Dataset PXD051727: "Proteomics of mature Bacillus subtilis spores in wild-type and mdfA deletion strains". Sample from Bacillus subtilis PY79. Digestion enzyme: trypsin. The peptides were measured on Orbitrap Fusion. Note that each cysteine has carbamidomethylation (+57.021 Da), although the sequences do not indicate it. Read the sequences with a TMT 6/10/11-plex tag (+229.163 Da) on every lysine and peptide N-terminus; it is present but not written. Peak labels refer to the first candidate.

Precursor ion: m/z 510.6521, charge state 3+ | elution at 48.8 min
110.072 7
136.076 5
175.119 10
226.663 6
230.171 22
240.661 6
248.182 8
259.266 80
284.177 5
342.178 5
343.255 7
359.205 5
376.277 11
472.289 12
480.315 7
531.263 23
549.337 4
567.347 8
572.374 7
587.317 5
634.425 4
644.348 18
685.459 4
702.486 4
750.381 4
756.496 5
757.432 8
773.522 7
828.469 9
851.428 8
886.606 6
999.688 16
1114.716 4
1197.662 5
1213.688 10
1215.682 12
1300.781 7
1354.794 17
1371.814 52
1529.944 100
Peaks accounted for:
* 175.119 = y1
* 702.486 = y4
* 773.522 = y5
* 886.606 = y6
* 999.688 = y7
* 1114.716 = y8
* 531.263 = b3
* 644.348 = b4
* 757.432 = b5
* 828.469 = b6
* 572.374 = y3-NH3
* 685.459 = y4-NH3
* 756.496 = y5-NH3
* 1529.944 = precursor
* 230.171 = tag ion
Peptide: GEDIIAIGKR [confident]
PTMs: only the fixed ones
Elemental formula: C62[13C]8H122N16[15N]2O19
Theoretical neutral mass: 1528.9343 Da
Error: +0.1 ppm
Explained intensity: 45%
Bond coverage: 6 of 9
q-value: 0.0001
From protein: Arginine--tRNA ligase (argS, P46906)
Position in protein: 204-213
Precursor neutral mass: 1528.934 Da